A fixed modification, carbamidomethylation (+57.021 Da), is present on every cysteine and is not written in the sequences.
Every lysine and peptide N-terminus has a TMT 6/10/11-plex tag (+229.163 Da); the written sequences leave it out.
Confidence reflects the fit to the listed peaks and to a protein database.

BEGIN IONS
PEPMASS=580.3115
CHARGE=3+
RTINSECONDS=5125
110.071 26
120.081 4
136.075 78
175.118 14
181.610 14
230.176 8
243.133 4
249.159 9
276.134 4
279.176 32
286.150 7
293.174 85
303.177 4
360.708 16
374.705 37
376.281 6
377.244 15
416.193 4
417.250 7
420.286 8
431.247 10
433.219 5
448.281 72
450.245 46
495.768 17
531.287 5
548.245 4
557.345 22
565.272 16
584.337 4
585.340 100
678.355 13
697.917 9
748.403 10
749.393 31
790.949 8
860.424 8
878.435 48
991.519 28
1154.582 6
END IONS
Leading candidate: FAHYLEALDFQR
Probability: 99%
PTMs: only the fixed ones; Mass error: +4.9 ppm; Cleavages seen: 11 of 11; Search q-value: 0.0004; Organism: Escherichia coli; Neutral mass: 1737.913 Da; Specificity: one end was not made by the enzyme; Order not fixed by the main ion series: none
Ions assigned: 585.340 is b_3 | 293.174 is b_3++ | 136.075 is imm Y | 448.281 is b_2 | 878.435 is y_7 | 450.245 is y_3 | 374.705 is b_4++ | 749.393 is y_6 | 991.519 is y_8 | 110.071 is imm H | 557.345 is a_3 | 495.768 is b_6++ | 565.272 is y_4 | 377.244 is b_1 | 175.118 is y_1 | 678.355 is y_5 | 431.247 is b_5++ | 748.403 is b_4 | 420.286 is a_2 | 860.424 is y_7-H2O | 286.150 is y_2-NH3 | 1154.582 is y_9 | 531.287 is b_7++ | 433.219 is y_3-NH3 | 276.134 is internal FQ | 243.133 is internal LE | 303.177 is y_2 | 548.245 is y_4-NH3 | 120.081 is imm F

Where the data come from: Sample organism: Escherichia coli. Experimental condition: strain: DH5-alpha; material: cell lysate digest; medium: LB broth. Enzyme used for proteolysis: trypsin. MS2 spectra: HCD, acquired on Orbitrap Fusion.